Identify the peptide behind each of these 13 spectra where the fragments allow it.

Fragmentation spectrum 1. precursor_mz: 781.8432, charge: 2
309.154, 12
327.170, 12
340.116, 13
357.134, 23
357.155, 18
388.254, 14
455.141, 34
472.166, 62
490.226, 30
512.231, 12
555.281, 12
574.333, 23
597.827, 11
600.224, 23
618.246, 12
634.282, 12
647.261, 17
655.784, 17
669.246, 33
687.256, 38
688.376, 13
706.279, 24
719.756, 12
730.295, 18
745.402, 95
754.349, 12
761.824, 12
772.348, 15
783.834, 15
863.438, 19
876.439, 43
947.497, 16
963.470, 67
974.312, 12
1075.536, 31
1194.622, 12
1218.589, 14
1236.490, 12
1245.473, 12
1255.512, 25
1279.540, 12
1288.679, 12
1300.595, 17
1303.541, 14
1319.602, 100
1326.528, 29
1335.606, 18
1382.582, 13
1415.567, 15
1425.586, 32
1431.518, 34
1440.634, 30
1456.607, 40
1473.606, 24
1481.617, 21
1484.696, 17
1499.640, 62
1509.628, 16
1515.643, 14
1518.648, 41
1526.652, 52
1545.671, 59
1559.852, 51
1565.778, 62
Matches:
1. [+26.0157]-SNEDQSMGNWQIK - 90%
Protein: Prelamin-A/C (LMNA, P02545); Protein's organism: Homo sapiens; Measured neutral mass: 1561.672 Da
Matched peaks: y3 at 388.254 | y4 at 574.333 | y5 at 688.376 | y6 at 745.402 | y7 at 876.439 | y8 at 963.470 | y11 at 1335.606 | b4 at 472.166 | b5 at 600.224 | b6 at 687.256 | b3-17 at 340.116 | b4-17 at 455.141 | b6-18 at 669.246

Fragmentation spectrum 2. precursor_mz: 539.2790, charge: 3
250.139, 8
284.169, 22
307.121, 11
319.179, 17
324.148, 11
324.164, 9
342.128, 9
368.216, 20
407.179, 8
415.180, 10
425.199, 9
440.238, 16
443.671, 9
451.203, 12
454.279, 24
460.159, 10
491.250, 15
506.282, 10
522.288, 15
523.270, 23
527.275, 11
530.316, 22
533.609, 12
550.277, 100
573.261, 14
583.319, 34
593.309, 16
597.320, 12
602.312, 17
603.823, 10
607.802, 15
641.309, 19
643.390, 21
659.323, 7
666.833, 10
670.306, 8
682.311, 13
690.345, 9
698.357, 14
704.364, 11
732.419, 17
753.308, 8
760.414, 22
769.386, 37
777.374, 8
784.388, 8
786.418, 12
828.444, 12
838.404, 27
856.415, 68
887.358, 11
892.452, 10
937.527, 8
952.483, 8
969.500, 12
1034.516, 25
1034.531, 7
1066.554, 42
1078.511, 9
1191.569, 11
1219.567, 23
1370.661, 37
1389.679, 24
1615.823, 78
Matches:
1. [+26.0157]-VTWHPLSADEGLHK - 85%
2. anything else - 15%
Protein: Collagen alpha-1(XIV) chain (COL14A1, Q05707); Protein's organism: Homo sapiens; Measured neutral mass: 1614.815 Da
Matched peaks: y2 at 284.169 | y4 at 454.279 | y5 at 583.319 | y6 at 698.357 | y7 at 769.386 | y8 at 856.415 | y9 at 969.500 | y10 at 1066.554 | y11^2+ at 602.312 | y12 at 1389.679 | b4 at 550.277 | b5^2+ at 324.164 | b6 at 760.414 | b11 at 1219.567 | b12^2+ at 666.833 | y8-18 at 838.404 | y9-17 at 952.483 | y11-18^2+ at 593.309 | a6 at 732.419 | precursor-17^3+ at 533.609 | precursor at 1615.823 | internal WH at 324.148 | internal DEGL at 415.180

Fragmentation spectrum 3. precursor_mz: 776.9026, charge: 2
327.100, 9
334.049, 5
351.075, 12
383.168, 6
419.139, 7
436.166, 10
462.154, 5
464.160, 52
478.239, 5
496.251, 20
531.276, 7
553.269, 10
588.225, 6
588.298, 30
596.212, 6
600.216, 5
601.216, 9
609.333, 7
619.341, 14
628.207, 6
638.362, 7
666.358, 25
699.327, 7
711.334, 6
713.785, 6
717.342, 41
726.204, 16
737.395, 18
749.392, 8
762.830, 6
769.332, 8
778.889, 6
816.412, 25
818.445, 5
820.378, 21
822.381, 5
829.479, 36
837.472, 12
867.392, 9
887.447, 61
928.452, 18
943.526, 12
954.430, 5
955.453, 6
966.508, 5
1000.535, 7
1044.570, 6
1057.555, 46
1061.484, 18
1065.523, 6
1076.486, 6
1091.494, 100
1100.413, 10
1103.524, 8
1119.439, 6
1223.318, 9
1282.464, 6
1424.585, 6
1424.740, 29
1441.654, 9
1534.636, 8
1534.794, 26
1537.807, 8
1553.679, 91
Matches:
1. GAGT[-18.0106]GGLGLAVEGPSEAK - 80%
2. anything else - 20%
Measured neutral mass: 1551.791 Da
Matched peaks: y5 at 531.276 | y6 at 588.298 | y7 at 717.342 | y8 at 816.412 | y9 at 887.447 | y10 at 1000.535 | y11 at 1057.555 | y16 at 1424.740 | b6 at 383.168 | b7 at 496.251 | b8 at 553.269 | b9 at 666.358 | b10 at 737.395 | y7-18 at 699.327 | b7-18 at 478.239 | b11-18 at 818.445 | a9 at 638.362

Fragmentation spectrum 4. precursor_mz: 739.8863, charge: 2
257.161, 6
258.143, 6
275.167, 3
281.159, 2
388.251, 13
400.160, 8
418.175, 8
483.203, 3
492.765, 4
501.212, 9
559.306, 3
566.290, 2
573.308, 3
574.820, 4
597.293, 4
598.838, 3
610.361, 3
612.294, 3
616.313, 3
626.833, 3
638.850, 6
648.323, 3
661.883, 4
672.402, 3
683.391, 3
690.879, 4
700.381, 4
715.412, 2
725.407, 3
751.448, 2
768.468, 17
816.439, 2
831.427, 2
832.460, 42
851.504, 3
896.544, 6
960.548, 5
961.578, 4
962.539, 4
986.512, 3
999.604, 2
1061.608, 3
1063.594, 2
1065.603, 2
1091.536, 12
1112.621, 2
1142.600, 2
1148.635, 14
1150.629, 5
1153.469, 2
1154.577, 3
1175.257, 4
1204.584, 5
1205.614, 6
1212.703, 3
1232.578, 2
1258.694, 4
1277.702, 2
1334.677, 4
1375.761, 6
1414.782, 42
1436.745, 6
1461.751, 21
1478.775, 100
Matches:
1. CVQSTKP[+15.9949]SLMIQK - 60%
2. CVQSTKPSLM[+15.9949]IQK - 40%
Protein: Apolipoprotein B-100 (APOB, P04114); Protein's organism: Homo sapiens; Measured neutral mass: 1477.758 Da
Matched peaks for the leading candidate: y2 at 275.167 | y3 at 388.251 | y7 at 832.460 | y8 at 960.548 | y9 at 1061.608 | y10 at 1148.635 | y10^2+ at 574.820 | y11^2+ at 638.850 | y12 at 1375.761 | b4 at 418.175 | b10 at 1091.536 | b11 at 1204.584 | y2-18 at 257.161 | y2-17 at 258.143 | y11-18 at 1258.694 | b4-18 at 400.160 | b5-18 at 501.212 | precursor at 1478.775

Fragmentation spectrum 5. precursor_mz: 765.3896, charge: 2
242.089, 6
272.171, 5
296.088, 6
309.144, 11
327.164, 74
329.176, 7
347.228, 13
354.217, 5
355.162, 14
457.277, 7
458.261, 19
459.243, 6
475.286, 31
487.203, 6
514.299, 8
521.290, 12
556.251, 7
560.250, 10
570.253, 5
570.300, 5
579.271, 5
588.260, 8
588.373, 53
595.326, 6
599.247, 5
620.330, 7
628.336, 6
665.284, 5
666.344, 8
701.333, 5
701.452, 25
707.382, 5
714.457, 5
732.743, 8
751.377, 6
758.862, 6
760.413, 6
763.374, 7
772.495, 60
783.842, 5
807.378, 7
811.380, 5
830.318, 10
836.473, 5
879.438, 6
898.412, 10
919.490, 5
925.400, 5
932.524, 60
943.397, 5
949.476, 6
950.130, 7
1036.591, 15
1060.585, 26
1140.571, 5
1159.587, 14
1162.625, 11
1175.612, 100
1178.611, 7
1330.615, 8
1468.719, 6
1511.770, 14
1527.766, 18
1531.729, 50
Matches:
1. GD[-18.0106]SIDQC[+57.0215]ALIQSIK - 55%
2. GDS[-18.0106]IDQC[+57.0215]ALIQSIK - 30%
3. anything else - 15%
Protein: Collagen alpha-3(VI) chain (COL6A3, P12111); Protein's organism: Homo sapiens; Measured neutral mass: 1528.765 Da
Matched peaks for the leading candidate: y3 at 347.228 | y4 at 475.286 | y5 at 588.373 | y6 at 701.452 | y7 at 772.495 | y8 at 932.524 | y9 at 1060.585 | y10 at 1175.612 | b4 at 355.162 | y4-18 at 457.277 | y4-17 at 458.261 | a4 at 327.164

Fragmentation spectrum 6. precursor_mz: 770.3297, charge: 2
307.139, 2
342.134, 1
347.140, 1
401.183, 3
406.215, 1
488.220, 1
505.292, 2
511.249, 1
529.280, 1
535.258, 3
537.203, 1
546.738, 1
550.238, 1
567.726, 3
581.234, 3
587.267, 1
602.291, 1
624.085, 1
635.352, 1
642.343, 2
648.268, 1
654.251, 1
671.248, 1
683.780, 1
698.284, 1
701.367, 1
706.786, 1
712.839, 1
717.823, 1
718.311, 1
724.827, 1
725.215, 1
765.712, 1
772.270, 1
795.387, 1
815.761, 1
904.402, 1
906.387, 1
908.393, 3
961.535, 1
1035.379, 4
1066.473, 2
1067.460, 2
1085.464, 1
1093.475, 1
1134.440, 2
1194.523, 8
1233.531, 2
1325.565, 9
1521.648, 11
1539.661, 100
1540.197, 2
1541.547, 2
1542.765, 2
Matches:
1. DVMQGTDEHVVC[+57.0215]K with a sodium ion in place of a proton (+21.982 Da) (unlocalised) - 90%
Protein: Immunoglobulin heavy constant mu (IGHM, P01871); Protein's organism: Homo sapiens; Measured neutral mass: 1538.645 Da
Matched peaks: y2 at 307.139 | y3 at 406.215 | y5 at 642.343 | y7 at 908.393 | y9 at 1066.473 | y10 at 1194.523 | y11 at 1325.565 | b9 at 1035.379 | b10 at 1134.440 | b10^2+ at 567.726 | b11 at 1233.531 | precursor at 1539.661

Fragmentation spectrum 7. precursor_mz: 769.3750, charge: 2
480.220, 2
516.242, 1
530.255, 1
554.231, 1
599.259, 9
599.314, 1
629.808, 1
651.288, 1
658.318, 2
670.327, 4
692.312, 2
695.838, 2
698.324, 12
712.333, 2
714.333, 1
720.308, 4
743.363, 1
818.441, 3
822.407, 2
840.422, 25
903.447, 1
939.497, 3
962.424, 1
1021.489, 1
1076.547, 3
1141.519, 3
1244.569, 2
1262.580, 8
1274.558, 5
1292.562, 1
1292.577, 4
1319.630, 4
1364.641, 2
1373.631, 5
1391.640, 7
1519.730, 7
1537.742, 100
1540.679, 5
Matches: no peptide assigned
Measured neutral mass: 1536.735 Da

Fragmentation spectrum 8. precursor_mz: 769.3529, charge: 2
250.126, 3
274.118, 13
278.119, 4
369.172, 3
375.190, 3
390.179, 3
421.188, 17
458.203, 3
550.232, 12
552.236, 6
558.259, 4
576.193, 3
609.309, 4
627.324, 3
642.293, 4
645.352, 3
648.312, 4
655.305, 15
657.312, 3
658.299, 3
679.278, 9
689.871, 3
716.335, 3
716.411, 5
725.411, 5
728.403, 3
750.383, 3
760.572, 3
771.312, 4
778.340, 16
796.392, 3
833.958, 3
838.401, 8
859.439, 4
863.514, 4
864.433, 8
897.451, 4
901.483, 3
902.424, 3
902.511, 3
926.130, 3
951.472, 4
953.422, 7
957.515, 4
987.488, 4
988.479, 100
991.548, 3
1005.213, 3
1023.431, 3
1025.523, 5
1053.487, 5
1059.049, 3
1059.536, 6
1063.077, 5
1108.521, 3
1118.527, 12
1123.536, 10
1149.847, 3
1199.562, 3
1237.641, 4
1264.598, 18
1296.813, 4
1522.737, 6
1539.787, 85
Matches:
1. SWFEPLVEDMQ[+0.9840]R - 95%
Protein: Apolipoprotein E (APOE, P02649); Protein's organism: Homo sapiens; Measured neutral mass: 1536.691 Da
Matched peaks: y5 at 679.278 | y6 at 778.340 | y10 at 1264.598 | b2 at 274.118 | b3 at 421.188 | b4 at 550.232 | b7 at 859.439 | b8 at 988.479

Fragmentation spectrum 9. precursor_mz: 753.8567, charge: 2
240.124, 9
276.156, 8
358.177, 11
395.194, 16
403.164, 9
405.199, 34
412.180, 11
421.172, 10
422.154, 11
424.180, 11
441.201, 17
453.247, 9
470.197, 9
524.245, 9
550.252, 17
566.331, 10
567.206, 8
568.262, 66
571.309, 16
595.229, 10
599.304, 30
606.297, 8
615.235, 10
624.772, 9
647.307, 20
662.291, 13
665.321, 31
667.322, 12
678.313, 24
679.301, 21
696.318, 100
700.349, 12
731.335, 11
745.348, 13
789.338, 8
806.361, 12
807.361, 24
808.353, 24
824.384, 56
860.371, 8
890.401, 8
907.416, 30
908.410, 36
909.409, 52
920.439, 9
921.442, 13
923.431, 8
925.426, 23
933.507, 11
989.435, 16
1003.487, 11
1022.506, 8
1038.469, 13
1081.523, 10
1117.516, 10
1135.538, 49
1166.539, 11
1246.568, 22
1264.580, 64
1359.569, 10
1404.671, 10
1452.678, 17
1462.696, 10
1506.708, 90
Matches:
1. EIENLTQ[-17.0265]QYEEK - 15%
2. EIEN[-17.0265]LTQQYEEK - 15%
3. anything else - 70%
Measured neutral mass: 1505.699 Da
Matched peaks for the leading candidate: y2 at 276.156 | y3 at 405.199 | y4 at 568.262 | y5 at 696.318 | y6 at 807.361 | y7 at 908.410 | y9 at 1135.538 | y10 at 1264.580 | b5 at 599.304 | b6 at 700.349 | y4-18 at 550.252 | y5-18 at 678.313 | y5-17 at 679.301 | y6-18 at 789.338 | y7-18 at 890.401 | y8-18 at 1003.487 | y9-18 at 1117.516 | y10-18 at 1246.568 | b8-18 at 921.442 | a5 at 571.309 | precursor-17^2+ at 745.348 | precursor at 1506.708 | internal Q[-17.0265]QY at 403.164 | internal QYE at 421.172 | internal YEE at 422.154

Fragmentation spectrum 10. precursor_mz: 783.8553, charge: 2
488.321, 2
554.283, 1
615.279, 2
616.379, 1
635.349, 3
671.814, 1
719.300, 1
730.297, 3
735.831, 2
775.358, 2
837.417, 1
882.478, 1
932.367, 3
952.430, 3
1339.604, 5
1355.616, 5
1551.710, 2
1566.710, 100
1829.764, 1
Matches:
1. LN[+0.9840]RDDDSDLYSPR - 75%
2. anything else - 25%
Measured neutral mass: 1565.696 Da
Matched peaks: y5 at 635.349 | y7 at 837.417 | y8 at 952.430 | b5 at 615.279 | b6 at 730.297 | b8 at 932.367 | precursor at 1566.710

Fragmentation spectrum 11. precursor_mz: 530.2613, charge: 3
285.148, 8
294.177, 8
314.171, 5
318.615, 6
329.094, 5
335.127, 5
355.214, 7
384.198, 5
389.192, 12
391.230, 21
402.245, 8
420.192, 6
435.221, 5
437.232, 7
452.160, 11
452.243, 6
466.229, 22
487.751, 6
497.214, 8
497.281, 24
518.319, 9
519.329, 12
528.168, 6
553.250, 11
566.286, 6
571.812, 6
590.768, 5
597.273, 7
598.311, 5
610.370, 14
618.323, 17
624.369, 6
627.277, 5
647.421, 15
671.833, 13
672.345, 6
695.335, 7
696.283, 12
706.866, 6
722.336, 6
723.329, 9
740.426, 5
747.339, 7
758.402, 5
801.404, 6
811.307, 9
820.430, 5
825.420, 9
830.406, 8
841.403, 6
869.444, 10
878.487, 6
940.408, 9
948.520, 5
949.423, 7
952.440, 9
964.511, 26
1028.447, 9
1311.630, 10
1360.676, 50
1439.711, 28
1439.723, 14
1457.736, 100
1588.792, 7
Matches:
1. MPED[-18.0106]GLSDDKKPFK - 50%
2. MPE[-18.0106]DGLSDDKKPFK - 35%
3. anything else - 15%
Protein: Caldesmon (CALD1, Q05682); Protein's organism: Homo sapiens; Measured neutral mass: 1587.762 Da
Matched peaks for the leading candidate: y2 at 294.177 | y3 at 391.230 | y4 at 519.329 | y5 at 647.421 | y8 at 964.511 | y12 at 1360.676 | y13 at 1457.736 | y12-18^2+ at 671.833 | y13-18 at 1439.711 | b11-18^2+ at 590.768

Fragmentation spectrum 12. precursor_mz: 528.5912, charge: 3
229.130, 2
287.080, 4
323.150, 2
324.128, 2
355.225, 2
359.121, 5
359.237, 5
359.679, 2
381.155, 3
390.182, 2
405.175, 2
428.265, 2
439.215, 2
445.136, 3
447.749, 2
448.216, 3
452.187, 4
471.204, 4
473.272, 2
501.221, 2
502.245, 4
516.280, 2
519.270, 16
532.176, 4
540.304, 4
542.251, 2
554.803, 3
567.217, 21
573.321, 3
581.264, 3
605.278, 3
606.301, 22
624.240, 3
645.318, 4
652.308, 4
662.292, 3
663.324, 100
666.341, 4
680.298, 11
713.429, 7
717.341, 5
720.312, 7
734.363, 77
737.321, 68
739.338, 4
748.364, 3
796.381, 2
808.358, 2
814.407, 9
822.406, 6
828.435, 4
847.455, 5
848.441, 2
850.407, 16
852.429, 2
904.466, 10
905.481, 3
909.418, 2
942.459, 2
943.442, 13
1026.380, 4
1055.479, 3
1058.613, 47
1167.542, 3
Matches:
1. AHN[+0.9840]QDLGLAGSC[+57.0215]LAR - 80%
2. AHNQ[+0.9840]DLGLAGSC[+57.0215]LAR - 15%
Protein: Collagen alpha-2(IV) chain (COL4A2, P08572); Protein's organism: Homo sapiens; Measured neutral mass: 1582.752 Da
Matched peaks for the leading candidate: y3 at 359.237 | y4 at 519.270 | y5 at 606.301 | y6 at 663.324 | y7 at 734.363 | y8 at 847.455 | y9 at 904.466 | b3 at 324.128 | b4 at 452.187 | b5 at 567.217 | b6 at 680.298 | b7 at 737.321 | b8 at 850.407 | y2-17 at 229.130 | y4-17 at 502.245 | y6-18 at 645.318 | y7-17 at 717.341 | y14-17^2+ at 748.364 | b6-18 at 662.292 | a6 at 652.308 | a8 at 822.406 | internal N[+0.9840]QD at 359.121

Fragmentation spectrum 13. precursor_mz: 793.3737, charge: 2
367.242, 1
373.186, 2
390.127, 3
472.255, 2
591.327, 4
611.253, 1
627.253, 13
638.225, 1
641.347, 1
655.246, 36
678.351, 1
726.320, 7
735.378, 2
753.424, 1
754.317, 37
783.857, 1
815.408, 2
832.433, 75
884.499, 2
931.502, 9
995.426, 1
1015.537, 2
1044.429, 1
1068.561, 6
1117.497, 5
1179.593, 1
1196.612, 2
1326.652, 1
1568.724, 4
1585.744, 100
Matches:
1. YN[-17.0265]EQHVPGSPFTAR - 70%
2. anything else - 30%
Measured neutral mass: 1584.733 Da
Matched peaks: y5 at 591.327 | y6 at 678.351 | y7 at 735.378 | y8 at 832.433 | y9 at 931.502 | y10 at 1068.561 | y11 at 1196.612 | b3 at 390.127 | b5 at 655.246 | b6 at 754.317 | b9 at 995.426 | y8-17 at 815.408 | y11-17 at 1179.593 | b5-17 at 638.225 | a5 at 627.253 | a6 at 726.320 | precursor at 1585.744

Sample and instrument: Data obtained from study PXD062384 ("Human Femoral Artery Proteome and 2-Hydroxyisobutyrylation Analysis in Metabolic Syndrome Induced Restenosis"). Taxonomy: Homo sapiens. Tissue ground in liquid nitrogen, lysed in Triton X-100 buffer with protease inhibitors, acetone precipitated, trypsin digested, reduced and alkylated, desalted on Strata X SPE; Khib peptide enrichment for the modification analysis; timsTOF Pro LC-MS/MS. Proteins were cut into peptides with trypsin. The experiment used timsTOF Pro as its mass spectrometer. Note that fragments of known charge are reported as if singly charged.